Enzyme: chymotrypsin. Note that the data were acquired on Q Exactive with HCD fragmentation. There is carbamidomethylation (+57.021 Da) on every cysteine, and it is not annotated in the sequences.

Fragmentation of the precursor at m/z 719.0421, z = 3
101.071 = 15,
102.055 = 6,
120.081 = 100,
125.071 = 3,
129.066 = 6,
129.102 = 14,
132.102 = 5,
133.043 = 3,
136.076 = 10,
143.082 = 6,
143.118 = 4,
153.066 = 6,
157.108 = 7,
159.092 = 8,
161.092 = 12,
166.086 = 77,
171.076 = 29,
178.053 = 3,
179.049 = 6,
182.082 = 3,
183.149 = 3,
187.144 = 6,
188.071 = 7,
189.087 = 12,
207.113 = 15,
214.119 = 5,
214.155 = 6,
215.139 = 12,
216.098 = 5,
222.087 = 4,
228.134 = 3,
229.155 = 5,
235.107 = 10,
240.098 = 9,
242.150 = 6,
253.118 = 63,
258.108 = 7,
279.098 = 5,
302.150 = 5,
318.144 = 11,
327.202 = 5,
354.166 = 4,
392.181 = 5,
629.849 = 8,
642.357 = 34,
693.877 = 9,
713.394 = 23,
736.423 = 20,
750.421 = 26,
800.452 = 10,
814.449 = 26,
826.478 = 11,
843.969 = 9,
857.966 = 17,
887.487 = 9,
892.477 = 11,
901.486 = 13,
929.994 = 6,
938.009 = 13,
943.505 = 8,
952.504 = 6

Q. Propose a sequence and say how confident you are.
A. RTVAVDAIFERAGIQSSTSF
Confidence: 0.99

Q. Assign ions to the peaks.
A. 166.086 y1, 253.118 y2, 354.166 y3, 642.357 b6, 713.394 b7, 826.478 b8, 629.849 b11^2, 693.877 b13^2, 750.421 b14^2, 814.449 b15^2, 857.966 b16^2, 901.486 b17^2, 235.107 y2-H2O, 892.477 b17-H2O^2, 129.066 int. AG, 161.092 int. ST-CO, 171.076 int. ST-H2O, 189.087 int. ST, 214.155 int. IQ-CO, 216.098 int. QS, 242.150 int. IQ, 101.071 immonium Q, 102.055 immonium E, 120.081 immonium F

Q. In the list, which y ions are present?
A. y1, y2 and y3.